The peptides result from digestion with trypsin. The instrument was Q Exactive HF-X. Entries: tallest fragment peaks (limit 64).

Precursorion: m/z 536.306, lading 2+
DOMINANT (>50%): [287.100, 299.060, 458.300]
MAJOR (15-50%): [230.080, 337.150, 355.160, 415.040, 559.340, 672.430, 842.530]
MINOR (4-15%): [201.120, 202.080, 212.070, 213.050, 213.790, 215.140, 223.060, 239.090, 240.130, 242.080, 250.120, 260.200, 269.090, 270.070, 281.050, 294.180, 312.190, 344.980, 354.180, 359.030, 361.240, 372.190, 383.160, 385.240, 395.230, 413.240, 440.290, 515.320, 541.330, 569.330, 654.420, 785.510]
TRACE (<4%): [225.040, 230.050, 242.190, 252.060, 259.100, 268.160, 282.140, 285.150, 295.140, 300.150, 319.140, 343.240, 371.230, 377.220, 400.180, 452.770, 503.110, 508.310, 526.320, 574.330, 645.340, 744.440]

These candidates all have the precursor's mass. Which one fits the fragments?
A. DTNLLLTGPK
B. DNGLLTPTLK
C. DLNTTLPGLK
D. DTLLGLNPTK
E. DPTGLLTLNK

B, which is DNGLLTPTLK.

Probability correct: 99%
Assigned peaks: 458.300 y4, 287.100 b3, 672.430 y6, 559.340 y5, 230.080 b2, 842.530 y8, 260.200 y2, 269.090 b3-H2O, 440.290 y4-H2O, 654.420 y6-H2O, 212.070 b2-H2O, 294.180 LTP-H2O internal, 213.050 b2-NH3, 361.240 y3, 202.080 a2, 215.140 LT internal, 383.160 b4-NH3, 785.510 y7, 270.070 b3-NH3, 413.240 LTPT internal, 312.190 LTP internal, 541.330 y5-H2O, 372.190 a4, 400.180 b4, 343.240 y3-H2O, 259.100 a3